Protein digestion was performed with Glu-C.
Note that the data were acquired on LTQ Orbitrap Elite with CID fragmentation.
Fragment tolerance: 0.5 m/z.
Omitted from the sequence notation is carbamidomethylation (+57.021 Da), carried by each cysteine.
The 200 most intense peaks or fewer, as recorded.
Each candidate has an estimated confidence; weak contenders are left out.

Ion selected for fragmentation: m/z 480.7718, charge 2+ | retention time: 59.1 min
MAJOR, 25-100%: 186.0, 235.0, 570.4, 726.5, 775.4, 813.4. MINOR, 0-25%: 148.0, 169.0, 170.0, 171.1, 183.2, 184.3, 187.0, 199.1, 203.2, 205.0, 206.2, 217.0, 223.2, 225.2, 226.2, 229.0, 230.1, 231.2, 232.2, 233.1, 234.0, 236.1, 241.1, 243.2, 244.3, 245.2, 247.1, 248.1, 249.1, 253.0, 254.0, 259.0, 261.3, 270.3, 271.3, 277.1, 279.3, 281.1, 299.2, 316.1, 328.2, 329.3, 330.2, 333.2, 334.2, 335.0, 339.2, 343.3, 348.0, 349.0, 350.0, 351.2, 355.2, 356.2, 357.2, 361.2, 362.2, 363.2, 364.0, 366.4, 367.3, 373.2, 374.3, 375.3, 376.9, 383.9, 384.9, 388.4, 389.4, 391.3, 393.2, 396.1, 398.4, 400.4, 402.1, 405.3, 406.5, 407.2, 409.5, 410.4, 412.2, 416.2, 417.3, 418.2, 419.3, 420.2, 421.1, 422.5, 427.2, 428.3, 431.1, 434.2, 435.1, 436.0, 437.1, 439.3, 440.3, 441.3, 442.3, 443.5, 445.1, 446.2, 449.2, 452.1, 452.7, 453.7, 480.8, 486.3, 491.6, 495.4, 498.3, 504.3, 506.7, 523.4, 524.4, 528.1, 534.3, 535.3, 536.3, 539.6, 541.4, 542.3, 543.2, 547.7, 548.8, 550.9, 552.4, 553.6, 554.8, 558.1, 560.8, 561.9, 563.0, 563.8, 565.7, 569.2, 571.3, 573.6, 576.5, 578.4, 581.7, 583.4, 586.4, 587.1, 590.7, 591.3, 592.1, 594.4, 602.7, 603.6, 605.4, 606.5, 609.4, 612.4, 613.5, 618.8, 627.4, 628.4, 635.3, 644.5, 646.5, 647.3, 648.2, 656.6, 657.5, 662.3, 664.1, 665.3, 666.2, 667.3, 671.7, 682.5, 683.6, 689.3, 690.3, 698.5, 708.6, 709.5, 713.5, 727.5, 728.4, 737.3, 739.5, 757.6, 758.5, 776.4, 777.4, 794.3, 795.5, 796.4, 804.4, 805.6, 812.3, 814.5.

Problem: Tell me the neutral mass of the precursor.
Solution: Evaluating 2 × (m/z − 1.00728) gives 959.529 Da.

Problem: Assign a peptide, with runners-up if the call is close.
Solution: GKIGTLGVSE
Certainty: 0.99

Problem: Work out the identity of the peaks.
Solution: 148.0 y1, 235.0 y2, 334.2 y3, 391.3 y4, 504.3 y5, 605.4 y6, 662.3 y7, 775.4 y8, 186.0 b2, 299.2 b3, 356.2 b4, 570.4 b6, 627.4 b7, 726.5 b8, 813.4 b9, 373.2 y4-H2O, 439.3 b5-H2O, 552.4 b6-H2O, 795.5 b9-H2O, 374.3 y4-H2O 13C, 571.3 b6 13C, 606.5 y6 13C, 628.4 b7 13C, 727.5 b8 13C, 776.4 y8 13C, 814.5 b9 13C

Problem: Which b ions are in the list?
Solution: b2, b3, b4, b6, b7, b8 and b9.

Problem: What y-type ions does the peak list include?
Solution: y1, y2, y3, y4, y5, y6, y7 and y8.

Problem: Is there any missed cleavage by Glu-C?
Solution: No missed sites.

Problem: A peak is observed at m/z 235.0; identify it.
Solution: Peak m/z 235.0 -> y2: the last 2 residues (SE), charge 1+.